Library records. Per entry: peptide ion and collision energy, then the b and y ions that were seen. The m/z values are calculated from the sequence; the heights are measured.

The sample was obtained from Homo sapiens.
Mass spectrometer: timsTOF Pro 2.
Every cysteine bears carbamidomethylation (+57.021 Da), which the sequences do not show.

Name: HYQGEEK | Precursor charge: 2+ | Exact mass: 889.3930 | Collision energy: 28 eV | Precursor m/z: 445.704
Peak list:
{753.341, 52} y6
{744.295, 73} b6
{615.252, 43} b5
{590.278, 38} y5
{486.210, 76} b4
{462.219, 35} y4
{429.188, 36} b3
{405.198, 68} y3
{301.130, 62} b2
{276.155, 100} y2

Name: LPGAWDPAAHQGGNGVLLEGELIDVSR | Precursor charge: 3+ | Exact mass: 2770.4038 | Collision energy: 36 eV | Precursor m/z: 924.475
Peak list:
{1130.605, 54} y10
{1124.072, 38} y22++
{1092.048, 33} b22++
{1066.558, 28} y21++
{1035.506, 48} b21++
{1017.521, 100} y9
{942.474, 32} b19++
{888.479, 46} y8
{878.465, 32} y17++
{877.952, 35} b18++
{831.457, 71} y7
{821.410, 58} b17++
{808.399, 29} b8
{764.868, 97} b16++
{737.362, 27} b7
{715.334, 13} b15++
{702.414, 13} y6
{640.309, 66} b6
{629.802, 89} b13++
{601.291, 68} b12++
{589.330, 63} y5
{572.780, 58} b11++
{525.282, 67} b5
{509.264, 46} y9++
{508.751, 92} b10++
{476.246, 28} y4
{339.203, 51} b4
{262.151, 47} y2

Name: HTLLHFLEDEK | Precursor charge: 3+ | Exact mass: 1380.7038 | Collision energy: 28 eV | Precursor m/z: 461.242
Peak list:
{917.436, 28} y7
{780.377, 7} y6
{749.409, 30} b6
{633.309, 56} y5
{622.830, 42} y10++
{618.306, 34} b10++
{602.341, 24} b5
{553.785, 62} b9++
{520.225, 61} y4
{515.764, 24} y8++
{496.272, 28} b8++
{465.282, 100} b4
{459.222, 28} y7++
{431.750, 26} b7++
{391.182, 55} y3
{375.208, 86} b6++
{352.198, 90} b3
{301.674, 66} b5++
{276.155, 18} y2
{239.114, 28} b2

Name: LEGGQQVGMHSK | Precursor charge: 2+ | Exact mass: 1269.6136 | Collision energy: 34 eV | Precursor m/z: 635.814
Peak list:
{1157.537, 25} y11
{1037.483, 12} b10
{1028.494, 54} y10
{971.473, 31} y9
{914.451, 28} y8
{786.393, 26} y7
{769.384, 62} b8
{712.362, 12} b7
{658.334, 55} y6
{613.294, 54} b6
{559.266, 72} y5
{502.244, 59} y4
{485.235, 42} b5
{371.204, 42} y3
{357.177, 100} b4
{300.155, 99} b3
{243.134, 29} b2
{234.145, 59} y2